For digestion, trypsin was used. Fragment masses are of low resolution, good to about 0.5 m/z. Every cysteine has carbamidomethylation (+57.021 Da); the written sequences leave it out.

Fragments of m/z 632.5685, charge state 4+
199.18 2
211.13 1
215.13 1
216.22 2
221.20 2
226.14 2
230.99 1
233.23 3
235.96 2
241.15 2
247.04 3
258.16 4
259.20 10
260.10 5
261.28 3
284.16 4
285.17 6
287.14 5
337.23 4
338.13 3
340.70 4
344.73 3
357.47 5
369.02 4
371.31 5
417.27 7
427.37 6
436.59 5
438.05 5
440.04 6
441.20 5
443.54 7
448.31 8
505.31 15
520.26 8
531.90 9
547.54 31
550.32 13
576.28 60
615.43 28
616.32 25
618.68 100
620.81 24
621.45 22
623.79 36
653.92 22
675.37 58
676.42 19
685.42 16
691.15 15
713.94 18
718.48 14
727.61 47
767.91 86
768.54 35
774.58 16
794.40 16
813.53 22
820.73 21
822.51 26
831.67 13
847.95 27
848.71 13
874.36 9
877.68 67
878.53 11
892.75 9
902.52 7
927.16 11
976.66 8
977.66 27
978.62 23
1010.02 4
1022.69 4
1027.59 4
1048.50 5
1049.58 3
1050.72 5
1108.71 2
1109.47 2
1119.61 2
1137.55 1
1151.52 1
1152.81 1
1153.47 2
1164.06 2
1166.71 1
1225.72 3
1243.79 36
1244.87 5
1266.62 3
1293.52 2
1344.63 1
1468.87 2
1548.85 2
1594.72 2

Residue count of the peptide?
It contains 20 residues.

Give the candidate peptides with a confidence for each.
{"YQNKRPDYIGAFWNVVNWEK": "high, 99%"}

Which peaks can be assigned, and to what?
576.28 is y4, 675.37 is y5, 774.58 is y6, 813.53 is y13 2+, 902.52 is b7, 653.92 is b11 2+, 727.61 is b12 2+, 820.73 is b13 2+, 547.54 is b13 3+, 877.68 is b14 2+, 927.16 is b15 2+, 976.66 is b16 2+, 794.40 is b19 3+, 258.16 is y2-H2O, 1048.50 is b8-NH3, 718.48 is b12-H2O 2+, 874.36 is a7, 618.68 is b10 2+ or b15 3+, 676.42 is y5 iso1, 1049.58 is b8-NH3 iso1

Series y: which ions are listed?
y4, y5, y6 and y13.

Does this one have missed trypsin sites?
1, after K4.

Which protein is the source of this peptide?
Superoxide dismutase [Mn/Fe] 1 (sodA, P0A0J1), residues 171 to 190.

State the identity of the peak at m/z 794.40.
For m/z 794.40, the assignment is b19 3+: the first 19 residues (YQNKRPDYIGAFWNVVNWE), charge 3+.